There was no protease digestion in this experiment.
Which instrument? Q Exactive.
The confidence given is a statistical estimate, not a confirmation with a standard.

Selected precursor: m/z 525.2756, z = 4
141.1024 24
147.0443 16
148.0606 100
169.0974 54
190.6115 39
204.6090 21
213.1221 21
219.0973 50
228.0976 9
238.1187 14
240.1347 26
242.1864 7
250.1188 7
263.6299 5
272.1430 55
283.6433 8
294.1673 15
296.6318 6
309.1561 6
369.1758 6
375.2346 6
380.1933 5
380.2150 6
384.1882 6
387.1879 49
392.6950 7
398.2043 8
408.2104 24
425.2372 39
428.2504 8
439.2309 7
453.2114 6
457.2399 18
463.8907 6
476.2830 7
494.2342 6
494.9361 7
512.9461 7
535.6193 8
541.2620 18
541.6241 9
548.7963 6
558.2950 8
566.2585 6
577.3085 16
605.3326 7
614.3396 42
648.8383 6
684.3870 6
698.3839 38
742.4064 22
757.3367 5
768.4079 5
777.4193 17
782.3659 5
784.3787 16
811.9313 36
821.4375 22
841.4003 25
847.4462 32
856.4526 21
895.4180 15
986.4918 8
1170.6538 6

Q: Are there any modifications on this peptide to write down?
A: No, nothing to report.

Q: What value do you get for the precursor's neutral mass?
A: With 1.00728 as the proton mass, (m/z − 1.00728) × 4 = 2097.073 Da.

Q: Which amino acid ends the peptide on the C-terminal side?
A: Glutamate, i.e. E.

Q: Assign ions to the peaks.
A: 148.0606 -> y1; 169.0974 -> int PA; 219.0973 -> y2; 387.1879 -> y4; 614.3396 -> b13^2; 698.3839 -> b15^2; 811.9313 -> b18-H2O^2; 847.4462 -> b19-H2O^2; 240.1347 -> int APA; 141.1024 -> int PA-CO; 742.4064 -> b7; 856.4526 -> b19^2; 777.4193 -> b17^2; 428.2504 -> b4; 605.3326 -> b13-H2O^2; 242.1864 -> b2; 494.9361 -> b16^3; 1170.6538 -> b12; 369.1758 -> y4-H2O; 768.4079 -> b17-H2O^2

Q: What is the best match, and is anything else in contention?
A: IKADKADKAAASGPASASAPAAE [99%]